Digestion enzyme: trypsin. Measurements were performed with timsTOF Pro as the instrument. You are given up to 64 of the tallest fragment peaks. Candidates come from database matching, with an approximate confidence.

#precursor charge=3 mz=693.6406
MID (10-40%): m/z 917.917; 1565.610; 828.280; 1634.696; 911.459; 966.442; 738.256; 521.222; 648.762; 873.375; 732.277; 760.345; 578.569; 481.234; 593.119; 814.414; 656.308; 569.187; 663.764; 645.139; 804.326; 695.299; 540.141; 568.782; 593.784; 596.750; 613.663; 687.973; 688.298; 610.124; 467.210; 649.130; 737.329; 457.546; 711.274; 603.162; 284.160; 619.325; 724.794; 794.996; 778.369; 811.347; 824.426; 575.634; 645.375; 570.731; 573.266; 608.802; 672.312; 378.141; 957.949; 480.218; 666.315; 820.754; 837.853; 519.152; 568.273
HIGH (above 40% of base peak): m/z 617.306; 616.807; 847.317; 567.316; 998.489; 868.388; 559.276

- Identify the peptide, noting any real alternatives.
  M(+15.99)PVTDGDDPHSSAWATTFK
Match confidence: 0.99

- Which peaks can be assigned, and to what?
  284.160 y5²⁺, 480.218 internal-PHSSA, 559.276 y10-H2O²⁺, 567.316 y5, 568.273 y10²⁺, 616.807 y11²⁺, 617.306 y11²⁺ isotope, 663.764 b13²⁺, 672.312 prec-CH4SO³⁺, 687.973 prec-NH3³⁺, 732.277 b7, 760.345 y14²⁺, 824.426 y7, 847.317 b8, 868.388 y16²⁺, 911.459 y8, 917.917 y17²⁺, 966.442 y18²⁺, 998.489 y9, 1565.610 b15-H2O, 1634.696 y15

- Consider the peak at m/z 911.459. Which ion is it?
  What appears at m/z 911.459 is y8, namely the last 8 residues (SAWATTFK), charge 1+.